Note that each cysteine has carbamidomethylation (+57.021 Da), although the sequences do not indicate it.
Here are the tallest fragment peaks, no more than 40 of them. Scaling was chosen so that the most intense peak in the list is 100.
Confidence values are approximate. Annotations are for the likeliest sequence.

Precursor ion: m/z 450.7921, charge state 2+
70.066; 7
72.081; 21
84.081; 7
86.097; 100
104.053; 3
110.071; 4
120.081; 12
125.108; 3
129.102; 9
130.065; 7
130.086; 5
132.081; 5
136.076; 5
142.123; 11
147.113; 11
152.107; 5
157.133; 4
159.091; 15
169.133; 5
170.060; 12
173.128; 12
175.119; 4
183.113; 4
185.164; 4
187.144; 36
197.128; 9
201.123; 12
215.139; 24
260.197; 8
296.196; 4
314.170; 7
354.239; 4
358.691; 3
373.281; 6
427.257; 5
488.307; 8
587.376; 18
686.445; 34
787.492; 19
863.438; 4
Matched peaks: {"86.10": "imm(L/I)", "187.14": "a2", "686.45": "y6", "215.14": "b2", "72.08": "imm(V)", "787.49": "y7", "587.38": "y5", "173.13": "int. TV-CO", "201.12": "int. TV", "147.11": "y1", "197.13": "b2-H2O", "129.10": "y1-H2O", "260.20": "y2", "488.31": "y4", "314.17": "int. VVD", "84.08": "imm(K-NH3)", "373.28": "y3", "130.09": "y1-NH3", "427.26": "int. VVDI", "183.11": "int. TV-H2O", "296.20": "b3-H2O"}
Ranked matches:
1. LTVVDILK (0.99)
Modified residues: none | Mass error: +0.5 ppm | Bond coverage: 7 of 7 | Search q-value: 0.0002 | Measured neutral mass: 899.570 Da

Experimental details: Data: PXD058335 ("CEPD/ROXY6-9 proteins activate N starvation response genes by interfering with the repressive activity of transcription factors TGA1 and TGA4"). Sample from Arabidopsis thaliana. The digesting enzyme was trypsin. The data come from Q Exactive HF. Fragment peaks have been charge-reduced to 1+ wherever their charge could be determined.